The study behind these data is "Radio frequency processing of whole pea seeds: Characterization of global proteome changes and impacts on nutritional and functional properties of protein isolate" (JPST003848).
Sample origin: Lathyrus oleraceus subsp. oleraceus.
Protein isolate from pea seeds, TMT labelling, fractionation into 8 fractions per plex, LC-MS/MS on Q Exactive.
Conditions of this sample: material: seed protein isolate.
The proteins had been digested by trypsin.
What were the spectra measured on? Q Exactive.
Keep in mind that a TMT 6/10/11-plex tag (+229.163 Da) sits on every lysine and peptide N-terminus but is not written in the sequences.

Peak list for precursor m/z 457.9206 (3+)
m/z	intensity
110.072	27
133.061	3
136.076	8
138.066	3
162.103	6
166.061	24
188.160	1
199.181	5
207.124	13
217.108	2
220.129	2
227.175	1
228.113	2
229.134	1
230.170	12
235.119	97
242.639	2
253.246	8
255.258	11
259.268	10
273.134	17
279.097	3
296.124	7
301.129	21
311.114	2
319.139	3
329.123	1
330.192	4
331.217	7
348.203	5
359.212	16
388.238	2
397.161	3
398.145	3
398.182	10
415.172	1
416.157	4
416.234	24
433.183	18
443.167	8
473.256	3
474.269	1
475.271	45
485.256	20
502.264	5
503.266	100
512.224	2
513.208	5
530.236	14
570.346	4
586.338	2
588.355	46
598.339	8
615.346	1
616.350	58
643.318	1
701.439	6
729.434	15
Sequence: EGSLLLPHYN (prob. 0.50); alternatively EGSILLPHYN (prob. 0.50)
Measured neutral mass: 1370.740 Da
Peak identities under the best match:
110.072	27	H immonium
133.061	3	y1
136.076	8	Y immonium
138.066	3	none
162.103	6	none
166.061	24	none
188.160	1	none
199.181	5	LL-CO internal
207.124	13	PH-CO internal
217.108	2	none
220.129	2	none
227.175	1	LL internal
228.113	2	none
229.134	1	none
230.170	12	whole tag
235.119	97	PH internal
242.639	2	none
253.246	8	none
255.258	11	none
259.268	10	none
273.134	17	HY-CO internal
279.097	3	y2-NH3
296.124	7	y2
301.129	21	HY internal
311.114	2	none
319.139	3	none
329.123	1	none
330.192	4	none
331.217	7	a1
348.203	5	LPH internal
359.212	16	b1
388.238	2	a2
397.161	3	none
398.145	3	none
398.182	10	PHY internal
415.172	1	y3-H2O
416.157	4	y3-NH3
416.234	24	b2
433.183	18	y3
443.167	8	none
473.256	3	none
474.269	1	none
475.271	45	a3
485.256	20	b3-H2O
502.264	5	none
503.266	100	b3
512.224	2	y4-H2O
513.208	5	y4-NH3
530.236	14	y4
570.346	4	none
586.338	2	none
588.355	46	a4
598.339	8	b4-H2O
615.346	1	none
616.350	58	b4
643.318	1	y5
701.439	6	a5
729.434	15	b5